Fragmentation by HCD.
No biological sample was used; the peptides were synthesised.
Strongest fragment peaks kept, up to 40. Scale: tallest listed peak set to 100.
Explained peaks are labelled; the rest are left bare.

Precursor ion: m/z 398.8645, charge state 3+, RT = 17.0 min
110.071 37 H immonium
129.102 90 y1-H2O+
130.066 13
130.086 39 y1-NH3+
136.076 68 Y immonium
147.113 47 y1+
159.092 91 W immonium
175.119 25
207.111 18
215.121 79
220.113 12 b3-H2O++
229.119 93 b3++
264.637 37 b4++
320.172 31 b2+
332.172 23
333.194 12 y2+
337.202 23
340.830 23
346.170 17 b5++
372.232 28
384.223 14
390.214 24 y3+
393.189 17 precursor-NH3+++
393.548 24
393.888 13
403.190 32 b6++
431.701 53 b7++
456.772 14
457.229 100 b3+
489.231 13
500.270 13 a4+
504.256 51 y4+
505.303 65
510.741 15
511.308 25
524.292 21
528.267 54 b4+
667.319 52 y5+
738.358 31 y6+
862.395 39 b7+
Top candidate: RYHAYNGWK (0.99)
Modified residues: none | Molecular formula: C56H75N17O13 | Theoretical neutral mass: 1193.5730 Da | Matched intensity: 70% | Bonds covered: 7 of 8 | Neutral mass: 1193.572 Da